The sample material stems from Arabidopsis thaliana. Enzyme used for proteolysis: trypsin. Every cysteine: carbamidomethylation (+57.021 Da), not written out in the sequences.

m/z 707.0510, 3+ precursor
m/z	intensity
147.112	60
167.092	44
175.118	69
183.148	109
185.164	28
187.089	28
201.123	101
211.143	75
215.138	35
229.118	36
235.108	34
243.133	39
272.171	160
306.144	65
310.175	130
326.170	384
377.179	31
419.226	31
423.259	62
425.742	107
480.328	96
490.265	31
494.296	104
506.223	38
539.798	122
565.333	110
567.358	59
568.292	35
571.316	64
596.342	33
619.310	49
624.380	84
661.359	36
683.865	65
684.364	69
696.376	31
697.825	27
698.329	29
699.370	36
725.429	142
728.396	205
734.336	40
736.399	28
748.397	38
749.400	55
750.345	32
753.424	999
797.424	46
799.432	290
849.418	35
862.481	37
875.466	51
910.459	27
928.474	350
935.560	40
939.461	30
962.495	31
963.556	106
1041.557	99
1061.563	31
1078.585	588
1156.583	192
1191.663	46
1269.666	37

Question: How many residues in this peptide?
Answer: 19 residues in total.

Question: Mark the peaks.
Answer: 147.112 -> y1 +K, 310.175 -> y2 +Y, 423.259 -> y3 +L, 494.296 -> y4 +A, 565.333 -> y5 +A, 728.396 -> y6 +Y, 799.432 -> y7 +A, 928.474 -> y8 +E, 1041.557 -> y9 +I, 1156.583 -> y10 +D, 1269.666 -> y11 +L, 683.865 -> y12(2+) +P, 480.328 -> b4, 567.358 -> b5 +S, 624.380 -> b6 +G, 753.424 -> b7 +E, 425.742 -> b8(2+) +P, 963.556 -> b9 +L, 1078.585 -> b10 +D, 539.798 -> b10(2+), 1191.663 -> b11 +I, 596.342 -> b11(2+), 696.376 -> b13(2+) +EA, 910.459 -> y8-H2O, 175.118 -> b3-H2O(2+), 736.399 -> b7-NH3, 1061.563 -> b10-NH3, 725.429 -> a7, 935.560 -> a9, 183.148 -> internal PI-CO, 201.123 -> internal IS, 211.143 -> internal PI, 215.138 -> internal IE-CO, 229.118 -> internal LD, 235.108 -> internal AY, 243.133 -> internal IE, 306.144 -> internal AYA, 326.170 -> internal PLD, 377.179 -> internal AYAA, 419.226 -> internal YAAL, 568.292 -> internal PLDIE, 684.364 -> y12(2+) M+1

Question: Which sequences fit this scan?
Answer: RPIISGEPLDIEAYAALYK - 0.99

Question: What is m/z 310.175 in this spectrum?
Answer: You are looking at y2 at m/z 310.175, which corresponds to the last 2 residues (YK), charge 1+.

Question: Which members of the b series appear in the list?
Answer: b4, b5, b6, b7, b8, b9, b10, b11 and b13.

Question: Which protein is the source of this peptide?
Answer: COP9 signalosome complex subunit 1 (CSN1, P45432), residues 26 to 44.

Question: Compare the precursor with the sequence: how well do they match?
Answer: Compared with the calculated m/z (707.0526), the error amounts to -2.3 ppm.